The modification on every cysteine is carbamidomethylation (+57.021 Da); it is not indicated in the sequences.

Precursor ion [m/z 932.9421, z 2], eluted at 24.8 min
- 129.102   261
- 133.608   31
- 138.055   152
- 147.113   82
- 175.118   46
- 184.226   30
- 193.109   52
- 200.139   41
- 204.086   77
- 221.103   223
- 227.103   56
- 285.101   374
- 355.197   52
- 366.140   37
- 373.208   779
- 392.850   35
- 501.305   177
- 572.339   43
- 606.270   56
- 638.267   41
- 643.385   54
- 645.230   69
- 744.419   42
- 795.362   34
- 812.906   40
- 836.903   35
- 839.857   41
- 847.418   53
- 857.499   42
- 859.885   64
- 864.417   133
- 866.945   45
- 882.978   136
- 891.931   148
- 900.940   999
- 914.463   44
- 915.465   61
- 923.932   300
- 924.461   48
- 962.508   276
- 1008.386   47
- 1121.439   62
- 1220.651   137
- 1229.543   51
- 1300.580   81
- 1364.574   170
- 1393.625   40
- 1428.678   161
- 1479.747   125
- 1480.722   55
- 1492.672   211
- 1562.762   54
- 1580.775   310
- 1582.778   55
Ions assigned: 129.102 [y1-H2O] | 147.113 [y1] | 200.139 [int AK] | 221.103 [b2-CH4SO] | 227.103 [int PE] | 285.101 [b2] | 355.197 [y3-H2O] | 373.208 [y3] | 501.305 [y4] | 572.339 [y5] | 638.267 [b12-H2O²⁺] | 643.385 [y6] | 645.230 [b6] | 744.419 [y7] | 795.362 [b15²⁺] | 857.499 [y8] | 859.885 [b16²⁺] | 864.417 [y16²⁺] | 900.940 [parent-CH4SO²⁺] | 923.932 [parent-H2O²⁺] | 1008.386 [b9] | 1121.439 [b10] | 1220.651 [y11] | 1229.543 [b12-CH4SO] | 1300.580 [b13-CH4SO] | 1364.574 [b13] | 1428.678 [b14-CH4SO] | 1479.747 [y14] | 1492.672 [b14] | 1562.762 [y15-H2O] | 1580.775 [y15]
Best candidate: HM(ox)TGSDFSEITAAKPEK
P(correct): 99%
PTMs: oxidation on M2 | Calculated mass: 1863.8673 Da | Mass error: +1.3 ppm | Bonds covered: 12 of 16 | Measured neutral mass: 1863.870 Da

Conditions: Proteolysis was carried out with trypsin.